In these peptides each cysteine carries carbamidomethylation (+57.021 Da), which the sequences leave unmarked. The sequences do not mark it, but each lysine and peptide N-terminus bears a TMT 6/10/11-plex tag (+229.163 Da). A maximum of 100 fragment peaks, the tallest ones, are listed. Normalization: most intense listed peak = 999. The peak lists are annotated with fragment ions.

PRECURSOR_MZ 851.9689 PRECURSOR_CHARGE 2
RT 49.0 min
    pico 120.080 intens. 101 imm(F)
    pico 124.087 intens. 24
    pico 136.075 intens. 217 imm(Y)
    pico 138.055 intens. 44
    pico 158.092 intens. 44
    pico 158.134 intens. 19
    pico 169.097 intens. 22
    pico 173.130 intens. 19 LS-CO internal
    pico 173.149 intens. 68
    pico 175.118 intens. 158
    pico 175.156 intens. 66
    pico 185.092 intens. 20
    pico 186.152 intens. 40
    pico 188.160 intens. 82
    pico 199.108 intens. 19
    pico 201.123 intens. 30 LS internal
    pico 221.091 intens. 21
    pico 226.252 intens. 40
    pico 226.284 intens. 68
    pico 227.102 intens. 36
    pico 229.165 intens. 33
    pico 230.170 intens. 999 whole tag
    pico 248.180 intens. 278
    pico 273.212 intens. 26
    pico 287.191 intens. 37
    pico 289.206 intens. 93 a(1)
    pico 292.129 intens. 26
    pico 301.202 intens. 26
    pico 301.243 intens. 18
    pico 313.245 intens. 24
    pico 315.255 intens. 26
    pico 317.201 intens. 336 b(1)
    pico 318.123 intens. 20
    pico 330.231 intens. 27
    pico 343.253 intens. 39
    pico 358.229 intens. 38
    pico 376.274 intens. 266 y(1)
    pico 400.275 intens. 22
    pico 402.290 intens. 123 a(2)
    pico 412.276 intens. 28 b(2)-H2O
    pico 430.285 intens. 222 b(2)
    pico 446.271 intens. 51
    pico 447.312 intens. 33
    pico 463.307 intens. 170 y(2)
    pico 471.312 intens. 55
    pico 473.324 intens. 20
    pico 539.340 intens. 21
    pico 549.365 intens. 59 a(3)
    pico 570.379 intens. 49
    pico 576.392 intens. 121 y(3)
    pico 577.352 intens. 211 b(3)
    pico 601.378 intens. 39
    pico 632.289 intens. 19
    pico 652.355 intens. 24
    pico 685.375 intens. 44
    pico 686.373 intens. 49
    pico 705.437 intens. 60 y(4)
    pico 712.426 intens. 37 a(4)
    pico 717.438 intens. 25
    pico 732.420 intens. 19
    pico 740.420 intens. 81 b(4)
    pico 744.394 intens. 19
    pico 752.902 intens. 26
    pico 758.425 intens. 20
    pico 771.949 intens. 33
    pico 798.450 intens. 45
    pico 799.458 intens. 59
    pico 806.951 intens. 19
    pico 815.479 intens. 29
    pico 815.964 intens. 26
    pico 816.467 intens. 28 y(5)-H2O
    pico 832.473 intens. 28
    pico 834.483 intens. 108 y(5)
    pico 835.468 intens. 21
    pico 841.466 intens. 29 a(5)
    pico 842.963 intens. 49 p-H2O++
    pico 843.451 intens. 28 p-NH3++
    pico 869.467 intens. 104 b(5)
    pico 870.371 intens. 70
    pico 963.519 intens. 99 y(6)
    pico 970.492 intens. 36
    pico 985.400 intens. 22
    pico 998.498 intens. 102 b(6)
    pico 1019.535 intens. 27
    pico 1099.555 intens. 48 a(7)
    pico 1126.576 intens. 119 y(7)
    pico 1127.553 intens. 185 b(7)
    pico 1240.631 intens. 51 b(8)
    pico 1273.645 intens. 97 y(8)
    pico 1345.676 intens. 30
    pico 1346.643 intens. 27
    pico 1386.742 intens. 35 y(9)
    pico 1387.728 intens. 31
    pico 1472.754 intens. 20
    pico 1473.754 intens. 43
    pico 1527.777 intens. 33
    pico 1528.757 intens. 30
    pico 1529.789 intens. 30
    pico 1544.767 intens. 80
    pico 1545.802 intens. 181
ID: SIFYEEELSK, near certain, 99%
Elemental formula: C73[13C]8H125N13[15N]2O24; Cleavages seen: 9 of 9; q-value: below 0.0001; Measured neutral mass: 1701.923 Da; Stretches of unproven order: none

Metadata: Organism(s): Homo sapiens. Experimental condition: strain: SaOS-2; material: osteosarcoma cells; tmt mix: MST4 overexpression and empty vector control, three replicates each. Protein cleavage by trypsin. Acquisition: HCD on Orbitrap Fusion.